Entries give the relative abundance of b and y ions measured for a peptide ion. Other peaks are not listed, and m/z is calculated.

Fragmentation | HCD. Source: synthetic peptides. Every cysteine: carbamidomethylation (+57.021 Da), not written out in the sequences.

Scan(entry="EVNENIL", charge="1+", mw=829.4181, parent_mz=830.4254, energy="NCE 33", peak_mz=[229.118, 343.161, 472.204, 586.247, 699.331], rel=[53, 100, 96, 82, 80], ann=["b2", "b3", "b4", "b5", "b6"])

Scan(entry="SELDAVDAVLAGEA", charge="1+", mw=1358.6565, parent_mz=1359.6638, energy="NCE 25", peak_mz=[217.082, 330.166, 347.156, 445.193, 460.240, 516.230, 559.309, 615.298, 630.346, 730.325, 745.373, 801.362, 844.441, 900.431, 1013.515, 1084.552, 1141.573, 1270.616], rel=[1, 3, 2, 5, 6, 14, 5, 27, 4, 17, 3, 80, 2, 100, 50, 35, 12, 14], ann=["b2", "b3", "y4", "b4", "y5", "b5", "y6", "b6", "y7", "b7", "y8", "b8", "y9", "b9", "b10", "b11", "b12", "b13"])

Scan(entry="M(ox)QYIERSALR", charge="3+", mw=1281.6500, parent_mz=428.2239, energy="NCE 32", peak_mz=[175.119, 276.101, 288.203, 301.690, 359.240, 366.212, 422.754, 439.165, 446.272, 504.285, 568.315], rel=[24, 5, 5, 22, 5, 43, 96, 2, 14, 100, 28], ann=["y1", "b2", "y2", "y5(2+)", "y3", "y6(2+)", "y7(2+)", "b3", "y4", "y8(2+)", "y9(2+)"])

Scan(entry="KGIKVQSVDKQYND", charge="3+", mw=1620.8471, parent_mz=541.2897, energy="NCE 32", peak_mz=[134.045, 186.124, 248.088, 299.208, 371.235, 411.151, 427.303, 478.282, 542.330, 606.359, 654.430, 662.331, 667.305, 687.891, 741.462, 744.912, 747.383, 782.332, 840.530, 881.400, 955.557, 968.432, 1096.491, 1195.559], rel=[72, 13, 74, 46, 13, 28, 26, 51, 56, 82, 18, 23, 26, 72, 15, 18, 100, 95, 15, 28, 33, 54, 18, 13], ann=["y1", "b2", "y2", "b3", "b7(2+)", "y3", "b4", "b9(2+)", "b10(2+)", "b11(2+)", "b6", "y11(2+)", "y5", "b12(2+)", "b7", "b13(2+)", "y13(2+)", "y6", "b8", "y7", "b9", "y8", "y9", "y10"])

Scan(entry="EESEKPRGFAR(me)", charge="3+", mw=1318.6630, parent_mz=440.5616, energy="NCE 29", peak_mz=[189.135, 259.092, 310.685, 359.211, 423.259, 464.262, 487.780, 531.296, 595.817], rel=[6, 3, 3, 54, 44, 4, 20, 100, 16], ann=["y1", "b2", "y5(2+)", "y6(2+)", "y7(2+)", "y4", "y8(2+)", "y9(2+)", "y10(2+)"])

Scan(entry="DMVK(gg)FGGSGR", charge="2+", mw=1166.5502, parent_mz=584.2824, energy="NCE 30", peak_mz=[175.119, 232.140, 247.075, 319.172, 346.143, 376.194, 411.714, 433.215, 461.249, 526.769, 580.284, 588.281, 735.349, 822.422, 921.490], rel=[1, 2, 42, 3, 8, 7, 23, 50, 32, 3, 100, 7, 3, 62, 21], ann=["y1", "y2", "b2", "y3", "b3", "y4", "y7(2+)", "y5", "y8(2+)", "y9(2+)", "y6", "b4", "b5", "y7", "y8"])

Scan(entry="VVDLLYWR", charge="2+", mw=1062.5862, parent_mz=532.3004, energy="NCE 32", peak_mz=[175.119, 199.144, 314.171, 361.198, 427.255, 524.262, 637.346, 750.430, 865.457, 964.525], rel=[7, 19, 20, 5, 3, 23, 25, 23, 100, 14], ann=["y1", "b2", "b3", "y2", "b4", "y3", "y4", "y5", "y6", "y7"])

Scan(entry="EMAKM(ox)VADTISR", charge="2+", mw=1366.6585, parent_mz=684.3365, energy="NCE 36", peak_mz=[175.119, 261.090, 262.151, 332.127, 476.283, 518.776, 591.310, 607.258, 662.347, 761.415, 908.451, 1036.546], rel=[36, 27, 6, 6, 66, 12, 28, 5, 67, 100, 39, 6], ann=["y1", "b2", "y2", "b3", "y4", "y9(2+)", "y5", "b5", "y6", "y7", "y8", "y9"])

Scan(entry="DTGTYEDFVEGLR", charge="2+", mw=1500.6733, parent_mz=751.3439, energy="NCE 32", peak_mz=[175.119, 217.082, 274.103, 288.203, 345.224, 375.151, 474.267, 538.214, 564.272, 573.336, 667.257, 720.404, 782.284, 835.431, 964.473, 1127.537, 1228.584, 1285.606], rel=[22, 38, 11, 4, 48, 24, 44, 3, 3, 35, 3, 59, 1, 84, 100, 80, 13, 27], ann=["y1", "b2", "b3", "y2", "y3", "b4", "y4", "b5", "y9(2+)", "y5", "b6", "y6", "b7", "y7", "y8", "y9", "y10", "y11"])